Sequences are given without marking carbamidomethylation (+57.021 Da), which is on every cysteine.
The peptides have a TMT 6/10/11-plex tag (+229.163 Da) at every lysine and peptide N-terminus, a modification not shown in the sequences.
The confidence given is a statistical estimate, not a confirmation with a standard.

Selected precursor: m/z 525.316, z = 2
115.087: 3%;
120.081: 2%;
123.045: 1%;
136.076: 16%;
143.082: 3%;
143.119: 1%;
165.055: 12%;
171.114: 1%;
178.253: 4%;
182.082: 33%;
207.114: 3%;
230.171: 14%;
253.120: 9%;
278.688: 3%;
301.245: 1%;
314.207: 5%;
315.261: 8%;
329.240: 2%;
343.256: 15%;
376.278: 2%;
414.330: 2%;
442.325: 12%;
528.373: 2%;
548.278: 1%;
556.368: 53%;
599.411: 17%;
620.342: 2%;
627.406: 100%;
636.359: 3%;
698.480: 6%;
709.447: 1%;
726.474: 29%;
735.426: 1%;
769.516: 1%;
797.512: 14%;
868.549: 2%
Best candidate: IVNAVAAY (firm, 99%)
PTMs: only the fixed ones | Formula: C46[13C]4H81N10[15N]O13 | Calculated mass: 1048.6120 Da | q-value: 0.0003 | Neutral mass: 1048.617 Da | Termini: one end was not made by the enzyme
Peaks accounted for:
- y(1), 182.082
- y(2), 253.120
- b(1), 343.256
- b(2), 442.325
- b(3), 556.368
- b(4), 627.406
- b(5), 726.474
- b(6), 797.512
- b(7), 868.549
- b(5)-NH3, 709.447
- a(1), 315.261
- a(2), 414.330
- a(3), 528.373
- a(4), 599.411
- a(5), 698.480
- a(6), 769.516
- internal AA-CO, 115.087
- internal AA, 143.082
- internal AV-CO, 143.119
- internal AV, 171.114
- imm Y, 136.076
- whole tag, 230.171

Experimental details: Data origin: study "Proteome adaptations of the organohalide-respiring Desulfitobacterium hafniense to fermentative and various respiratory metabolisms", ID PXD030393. Species: Desulfitobacterium hafniense DCB-2. Cell pellets sonicated, SDS-solubilised, FASP digestion with Lys-C/trypsin, TMT10plex labelling, pooled, OFF-Gel fractionation into 12 fractions; nano RP C18 LC on Orbitrap Fusion Lumos, top-speed DDA with HCD. The sample: strain: DCB-2; material: cells; extract: OFF-Gel peptide fraction; fraction: 06. Enzyme: trypsin. Note that the data were acquired on Orbitrap Fusion Lumos with HCD fragmentation.